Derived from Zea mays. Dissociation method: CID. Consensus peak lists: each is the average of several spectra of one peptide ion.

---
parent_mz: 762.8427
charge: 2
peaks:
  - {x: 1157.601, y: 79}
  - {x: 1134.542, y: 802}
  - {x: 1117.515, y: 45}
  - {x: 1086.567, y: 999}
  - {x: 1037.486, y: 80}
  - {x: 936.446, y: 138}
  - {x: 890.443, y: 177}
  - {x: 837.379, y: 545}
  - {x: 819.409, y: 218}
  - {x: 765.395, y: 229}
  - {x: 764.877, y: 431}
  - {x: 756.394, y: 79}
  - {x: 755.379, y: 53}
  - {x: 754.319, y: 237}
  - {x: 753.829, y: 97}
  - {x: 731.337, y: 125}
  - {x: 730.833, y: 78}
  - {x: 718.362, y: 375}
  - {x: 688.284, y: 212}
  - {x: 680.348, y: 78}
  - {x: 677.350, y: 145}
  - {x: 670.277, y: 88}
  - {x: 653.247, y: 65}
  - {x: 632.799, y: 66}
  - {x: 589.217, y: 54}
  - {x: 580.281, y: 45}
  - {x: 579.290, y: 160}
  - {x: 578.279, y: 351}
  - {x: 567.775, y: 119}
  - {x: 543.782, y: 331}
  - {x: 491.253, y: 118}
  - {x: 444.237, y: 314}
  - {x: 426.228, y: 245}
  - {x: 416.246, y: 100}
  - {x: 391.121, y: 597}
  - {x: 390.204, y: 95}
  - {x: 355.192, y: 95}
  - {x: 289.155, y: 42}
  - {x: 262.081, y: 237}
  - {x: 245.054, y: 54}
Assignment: M(ox)NEPTVC(cam)VSTTNR, probability 99%
Molecular formula: C59H101N19O24S2; Calculated monoisotopic mass: 1523.6708 Da; Matched intensity: 53%; Bonds covered: 10 of 12
Annotated peaks: 289.155 -> y2 | 390.204 -> y3 | 491.253 -> y4 | 578.279 -> y5 | 677.350 -> y6 | 837.379 -> y7 | 936.446 -> y8 | 1037.486 -> y9 | 1134.542 -> y10 | 567.775 -> y10++ | 262.081 -> b2 | 391.121 -> b3 | 589.217 -> b5 | 688.284 -> b6 | 1117.515 -> y10-NH3 | 245.054 -> b2-NH3 | 670.277 -> b6-H2O | 730.833 -> parent-CH4SO++ | 753.829 -> parent-H2O++ | 754.319 -> parent-NH3++ | 579.290 -> y5 isotope | 731.337 -> parent-CH4SO++ isotope